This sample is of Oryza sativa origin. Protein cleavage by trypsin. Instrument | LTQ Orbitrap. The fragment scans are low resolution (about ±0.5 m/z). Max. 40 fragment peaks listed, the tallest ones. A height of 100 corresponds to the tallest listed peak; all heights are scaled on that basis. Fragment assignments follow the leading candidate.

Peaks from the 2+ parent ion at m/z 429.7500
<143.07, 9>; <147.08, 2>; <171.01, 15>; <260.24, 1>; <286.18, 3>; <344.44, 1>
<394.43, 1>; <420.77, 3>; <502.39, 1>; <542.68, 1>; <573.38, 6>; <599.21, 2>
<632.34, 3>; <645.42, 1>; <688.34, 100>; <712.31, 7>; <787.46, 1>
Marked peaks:
| m/z | ion |
|---|---|
| 143.07 | a2 |
| 147.08 | y1 |
| 171.01 | b2 |
| 260.24 | y2 |
| 286.18 | b3 |
| 420.77 | parent-H2O(2+) |
| 573.38 | y5 |
| 599.21 | b6 |
| 688.34 | y6 |
| 712.31 | b7 |
Best match: AVDAELIK
P(correct): 99%
Theoretical neutral mass: 857.4858 Da
Precursor mass error: -0.4 ppm
Bond coverage: 4 of 7
Measured neutral mass: 857.485 Da
Residues the ladder does not order: A1-V2, A4-L6